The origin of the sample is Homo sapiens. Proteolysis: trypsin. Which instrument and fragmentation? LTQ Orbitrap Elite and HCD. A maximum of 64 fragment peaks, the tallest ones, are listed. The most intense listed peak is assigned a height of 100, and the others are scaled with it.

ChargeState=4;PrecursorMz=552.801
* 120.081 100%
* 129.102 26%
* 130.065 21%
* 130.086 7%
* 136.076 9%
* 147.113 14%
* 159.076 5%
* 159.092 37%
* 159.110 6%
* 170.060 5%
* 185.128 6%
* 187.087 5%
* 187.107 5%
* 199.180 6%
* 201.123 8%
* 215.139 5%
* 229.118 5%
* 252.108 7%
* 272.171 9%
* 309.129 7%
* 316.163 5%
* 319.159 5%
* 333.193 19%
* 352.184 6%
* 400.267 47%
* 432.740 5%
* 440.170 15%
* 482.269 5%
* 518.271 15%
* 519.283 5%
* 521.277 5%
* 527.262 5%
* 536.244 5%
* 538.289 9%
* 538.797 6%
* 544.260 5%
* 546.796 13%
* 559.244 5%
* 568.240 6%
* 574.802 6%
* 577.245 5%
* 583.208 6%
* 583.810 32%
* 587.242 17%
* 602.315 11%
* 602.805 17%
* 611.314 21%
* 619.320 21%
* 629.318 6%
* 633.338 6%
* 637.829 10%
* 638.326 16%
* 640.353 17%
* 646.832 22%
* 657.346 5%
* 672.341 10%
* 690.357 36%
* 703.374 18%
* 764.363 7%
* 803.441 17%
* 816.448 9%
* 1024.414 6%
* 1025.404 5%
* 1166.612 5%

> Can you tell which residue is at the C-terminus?
Lysine [K].

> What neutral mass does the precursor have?
Using (m/z − 1.00728) × 4, the mass is 2207.175 Da.

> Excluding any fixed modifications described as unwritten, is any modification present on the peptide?
No reportable modification.

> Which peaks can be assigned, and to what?
129.10 (y1-H2O+), 130.09 (y1-NH3+), 147.11 (y1+), 159.08 (int TG), 159.09 (Imm-W), 185.13 (int AL), 187.11 (int VS), 201.12 (int VE-CO), 229.12 (int VE), 316.16 (y2-NH3+), 333.19 (y2+), 432.74 (b8++), 482.27 (b9++), 518.27 (y4+), 546.80 (b10++), 602.32 (b11-H2O++), 602.81 (b11-NH3++), 611.31 (b11++), 619.32 (y5+), 637.83 (b12-H2O++), 638.33 (b12-NH3++), 646.83 (b12++), 672.34 (y6-H2O+), 690.36 (y6+), 703.37 (b13++), 803.44 (y7+)

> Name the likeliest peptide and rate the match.
QGKQHVVSVEEALLATGQWK (confidence 99%)

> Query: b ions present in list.
b8, b9, b10, b11, b12 and b13.

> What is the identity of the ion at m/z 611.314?
Peak m/z 611.314 -> b11++: the first 11 residues (QGKQHVVSVEE), charge 2+.